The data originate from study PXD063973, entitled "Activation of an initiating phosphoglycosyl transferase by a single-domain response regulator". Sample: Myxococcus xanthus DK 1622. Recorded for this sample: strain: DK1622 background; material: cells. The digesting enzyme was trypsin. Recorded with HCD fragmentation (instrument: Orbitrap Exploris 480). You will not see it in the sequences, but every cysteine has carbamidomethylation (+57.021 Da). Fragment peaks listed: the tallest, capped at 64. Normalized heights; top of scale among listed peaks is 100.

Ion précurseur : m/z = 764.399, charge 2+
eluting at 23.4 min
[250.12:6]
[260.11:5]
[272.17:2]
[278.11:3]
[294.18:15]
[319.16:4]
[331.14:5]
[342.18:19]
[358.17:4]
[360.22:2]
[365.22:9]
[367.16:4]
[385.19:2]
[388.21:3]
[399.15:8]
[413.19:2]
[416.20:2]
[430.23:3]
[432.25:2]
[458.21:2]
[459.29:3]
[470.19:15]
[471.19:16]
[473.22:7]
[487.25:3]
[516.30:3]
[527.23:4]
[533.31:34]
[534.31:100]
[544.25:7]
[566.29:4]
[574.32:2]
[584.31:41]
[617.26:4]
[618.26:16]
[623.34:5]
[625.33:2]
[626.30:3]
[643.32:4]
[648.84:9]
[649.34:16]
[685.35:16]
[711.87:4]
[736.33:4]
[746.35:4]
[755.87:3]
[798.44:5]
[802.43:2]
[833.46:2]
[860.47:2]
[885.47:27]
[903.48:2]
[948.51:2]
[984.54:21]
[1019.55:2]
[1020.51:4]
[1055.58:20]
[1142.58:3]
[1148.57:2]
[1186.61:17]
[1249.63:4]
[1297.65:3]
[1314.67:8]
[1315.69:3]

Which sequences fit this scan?
1. NVQMAVSLTPGPDAK [0.90]

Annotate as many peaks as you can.
430.23 [y4], 487.25 [y5], 584.31 [y6], 685.35 [y7], 798.44 [y8], 885.47 [y9], 984.54 [y10], 1055.58 [y11], 1186.61 [y12], 1314.67 [y13], 342.18 [b3], 473.22 [b4], 544.25 [b5], 643.32 [b6], 566.29 [y6-H2O], 1297.65 [y13-NH3], 648.84 [y13-H2O++], 527.23 [b5-NH3], 626.30 [b6-NH3], 260.11 [internal-QM], 331.14 [internal-QMA], 367.16 [internal-PGPD]
Another precursor seems to contribute: NYTQCDSLLLGDK (2+), giving 278.11 [b2], 319.16 [y3], 432.25 [y4], 860.47 [y8], 1020.51 [y9]